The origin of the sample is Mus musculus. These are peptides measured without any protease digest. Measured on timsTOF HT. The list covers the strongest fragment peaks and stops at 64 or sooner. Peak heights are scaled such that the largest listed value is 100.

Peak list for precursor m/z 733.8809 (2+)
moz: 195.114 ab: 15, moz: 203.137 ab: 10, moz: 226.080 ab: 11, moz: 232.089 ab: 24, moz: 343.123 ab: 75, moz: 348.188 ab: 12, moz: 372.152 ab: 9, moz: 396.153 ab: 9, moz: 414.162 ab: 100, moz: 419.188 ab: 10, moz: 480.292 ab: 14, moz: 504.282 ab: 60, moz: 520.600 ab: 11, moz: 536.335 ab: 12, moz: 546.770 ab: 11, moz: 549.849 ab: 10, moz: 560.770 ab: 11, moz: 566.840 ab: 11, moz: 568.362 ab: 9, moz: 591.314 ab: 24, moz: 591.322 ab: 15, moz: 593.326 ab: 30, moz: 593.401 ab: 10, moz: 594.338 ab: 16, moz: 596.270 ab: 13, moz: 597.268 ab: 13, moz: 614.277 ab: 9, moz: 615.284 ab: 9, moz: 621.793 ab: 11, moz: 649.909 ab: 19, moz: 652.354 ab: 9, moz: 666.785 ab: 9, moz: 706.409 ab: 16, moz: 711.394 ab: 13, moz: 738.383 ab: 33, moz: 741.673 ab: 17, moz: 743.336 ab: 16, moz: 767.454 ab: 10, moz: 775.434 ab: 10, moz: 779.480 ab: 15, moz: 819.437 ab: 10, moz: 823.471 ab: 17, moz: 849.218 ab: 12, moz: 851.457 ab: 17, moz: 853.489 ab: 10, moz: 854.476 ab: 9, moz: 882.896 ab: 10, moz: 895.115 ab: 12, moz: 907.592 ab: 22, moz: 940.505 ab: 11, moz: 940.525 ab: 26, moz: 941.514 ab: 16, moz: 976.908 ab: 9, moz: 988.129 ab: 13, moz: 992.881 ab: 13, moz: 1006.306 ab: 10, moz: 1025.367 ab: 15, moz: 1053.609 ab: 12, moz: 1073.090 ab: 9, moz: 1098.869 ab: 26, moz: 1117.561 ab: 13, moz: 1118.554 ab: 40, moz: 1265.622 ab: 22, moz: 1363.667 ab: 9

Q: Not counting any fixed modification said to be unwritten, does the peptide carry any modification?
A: Yes. Mods: acetylation on the N-terminus.

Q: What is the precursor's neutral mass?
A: 1465.747 Da; that is (m/z − 1.00728) times 2.

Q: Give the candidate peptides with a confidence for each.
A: {"[Acetyl]-GDQALSFLKDFLA": "99%"}

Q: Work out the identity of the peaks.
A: 203.137 -> y2 +LA, 593.326 -> y5 +KDF, 706.409 -> y6 +L, 853.489 -> y7 +F, 940.505 -> y8 +S, 1053.609 -> y9 +L, 343.123 -> b3 +[Acetyl]-GDQ, 414.162 -> b4 +A, 614.277 -> b6 +LS, 1117.561 -> b10, 396.153 -> b4-H2O, 596.270 -> b6-H2O, 743.336 -> b7-H2O, 348.188 -> int. LSF, 504.282 -> int. FLKD